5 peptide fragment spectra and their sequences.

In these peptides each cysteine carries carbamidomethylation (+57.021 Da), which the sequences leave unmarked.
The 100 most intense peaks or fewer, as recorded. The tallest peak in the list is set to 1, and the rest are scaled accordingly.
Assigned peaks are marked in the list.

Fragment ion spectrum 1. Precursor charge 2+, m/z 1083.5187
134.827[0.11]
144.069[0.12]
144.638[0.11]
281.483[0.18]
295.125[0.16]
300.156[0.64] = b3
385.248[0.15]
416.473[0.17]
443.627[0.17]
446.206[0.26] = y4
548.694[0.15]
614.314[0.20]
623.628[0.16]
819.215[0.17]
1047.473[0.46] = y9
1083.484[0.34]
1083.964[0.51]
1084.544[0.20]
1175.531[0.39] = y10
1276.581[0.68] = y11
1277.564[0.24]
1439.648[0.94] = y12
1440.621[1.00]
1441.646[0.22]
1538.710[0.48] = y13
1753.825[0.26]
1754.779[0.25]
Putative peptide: IADISQVYTQNAEMRPLGC [very likely]
Calculated mass: 2165.0245 Da; Error: -0.8 ppm; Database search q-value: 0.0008; Peptide ends: one end was not made by the enzyme

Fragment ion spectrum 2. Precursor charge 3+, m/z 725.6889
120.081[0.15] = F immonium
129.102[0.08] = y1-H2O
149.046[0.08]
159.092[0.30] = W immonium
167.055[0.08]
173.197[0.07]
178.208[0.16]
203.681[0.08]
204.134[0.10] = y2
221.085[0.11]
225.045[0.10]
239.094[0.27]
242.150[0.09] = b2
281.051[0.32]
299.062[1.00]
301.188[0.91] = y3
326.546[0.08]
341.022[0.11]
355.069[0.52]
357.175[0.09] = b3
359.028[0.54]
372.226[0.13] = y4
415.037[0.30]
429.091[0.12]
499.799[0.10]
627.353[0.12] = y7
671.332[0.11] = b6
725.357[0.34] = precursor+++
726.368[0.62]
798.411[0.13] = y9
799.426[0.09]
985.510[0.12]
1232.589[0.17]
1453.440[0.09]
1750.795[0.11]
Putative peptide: LQDISNLGFSDWGNGPTAPGK with an M+1 precursor [very likely]
Calculated mass: 2173.0440 Da; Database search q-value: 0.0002

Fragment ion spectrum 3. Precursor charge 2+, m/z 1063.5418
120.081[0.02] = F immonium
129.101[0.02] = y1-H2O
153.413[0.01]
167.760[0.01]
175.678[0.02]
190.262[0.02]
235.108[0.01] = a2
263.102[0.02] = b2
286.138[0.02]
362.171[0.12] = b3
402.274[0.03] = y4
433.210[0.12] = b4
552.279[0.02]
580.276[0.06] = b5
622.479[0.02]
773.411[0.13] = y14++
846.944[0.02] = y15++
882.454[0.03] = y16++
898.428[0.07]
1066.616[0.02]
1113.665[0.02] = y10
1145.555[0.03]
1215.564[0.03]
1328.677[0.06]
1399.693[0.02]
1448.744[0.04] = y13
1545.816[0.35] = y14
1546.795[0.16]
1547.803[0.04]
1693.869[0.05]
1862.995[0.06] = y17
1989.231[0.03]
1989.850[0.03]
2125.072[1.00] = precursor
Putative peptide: FDVAFPYGDKHEAFVALAK with an M+1 precursor [very likely]
Calculated mass: 2124.0680 Da; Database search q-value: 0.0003

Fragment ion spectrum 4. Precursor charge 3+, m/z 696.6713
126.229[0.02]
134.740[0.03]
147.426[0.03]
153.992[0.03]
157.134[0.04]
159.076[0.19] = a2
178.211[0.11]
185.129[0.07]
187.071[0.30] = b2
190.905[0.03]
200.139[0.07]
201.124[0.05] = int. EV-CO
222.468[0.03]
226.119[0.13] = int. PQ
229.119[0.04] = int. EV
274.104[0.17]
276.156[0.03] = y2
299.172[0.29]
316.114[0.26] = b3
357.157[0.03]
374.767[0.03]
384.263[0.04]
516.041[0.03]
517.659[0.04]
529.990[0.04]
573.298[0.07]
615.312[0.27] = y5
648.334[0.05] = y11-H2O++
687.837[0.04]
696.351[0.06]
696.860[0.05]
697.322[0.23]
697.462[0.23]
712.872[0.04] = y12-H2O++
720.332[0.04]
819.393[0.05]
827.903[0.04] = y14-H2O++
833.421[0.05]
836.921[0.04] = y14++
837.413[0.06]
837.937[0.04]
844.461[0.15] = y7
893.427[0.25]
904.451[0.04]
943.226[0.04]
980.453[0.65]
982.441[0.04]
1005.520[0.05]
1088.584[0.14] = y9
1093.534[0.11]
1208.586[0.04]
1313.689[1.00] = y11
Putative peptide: DAEVETEPQMITKPNQEK with an M+1 precursor [very likely]
Calculated mass: 2085.9888 Da; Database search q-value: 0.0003

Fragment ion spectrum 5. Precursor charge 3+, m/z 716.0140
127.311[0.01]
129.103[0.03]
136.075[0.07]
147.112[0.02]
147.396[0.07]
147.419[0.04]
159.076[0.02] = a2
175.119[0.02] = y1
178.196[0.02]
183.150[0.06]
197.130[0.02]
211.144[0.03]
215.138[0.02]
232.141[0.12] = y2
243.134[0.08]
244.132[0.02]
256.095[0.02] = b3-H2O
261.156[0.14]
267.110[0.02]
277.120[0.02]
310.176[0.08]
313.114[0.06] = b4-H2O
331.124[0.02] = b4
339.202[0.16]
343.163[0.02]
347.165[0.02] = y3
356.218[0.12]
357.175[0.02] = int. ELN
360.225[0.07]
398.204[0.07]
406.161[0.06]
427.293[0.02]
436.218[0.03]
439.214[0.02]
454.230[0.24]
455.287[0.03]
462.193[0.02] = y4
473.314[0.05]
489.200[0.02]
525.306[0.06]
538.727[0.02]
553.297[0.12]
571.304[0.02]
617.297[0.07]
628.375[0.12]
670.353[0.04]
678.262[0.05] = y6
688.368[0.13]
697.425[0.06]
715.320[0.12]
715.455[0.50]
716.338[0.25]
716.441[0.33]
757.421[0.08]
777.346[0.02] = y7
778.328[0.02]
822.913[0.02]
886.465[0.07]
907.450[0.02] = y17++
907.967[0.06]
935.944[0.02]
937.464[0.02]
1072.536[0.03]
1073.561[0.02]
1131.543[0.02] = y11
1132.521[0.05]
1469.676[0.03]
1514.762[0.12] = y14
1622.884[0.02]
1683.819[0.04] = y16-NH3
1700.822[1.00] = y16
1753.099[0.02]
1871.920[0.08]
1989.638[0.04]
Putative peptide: EGSGIGELNRPSGIVTDDDGR with an M+2 precursor [near certain]
Calculated mass: 2143.0142 Da; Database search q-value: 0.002

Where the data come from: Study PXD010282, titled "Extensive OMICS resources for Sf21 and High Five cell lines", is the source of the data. The study's record names Spodoptera frugiperda and Trichoplusia ni. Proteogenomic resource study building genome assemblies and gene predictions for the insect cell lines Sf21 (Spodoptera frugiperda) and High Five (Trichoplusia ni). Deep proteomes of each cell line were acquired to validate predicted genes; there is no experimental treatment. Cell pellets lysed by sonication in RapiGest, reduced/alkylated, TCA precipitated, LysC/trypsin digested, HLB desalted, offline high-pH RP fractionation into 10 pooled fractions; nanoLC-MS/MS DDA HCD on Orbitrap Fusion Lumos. Digestion: trypsin. Peaks come from MaxQuant's processed lists, in which most multiply charged fragments are given as 1+.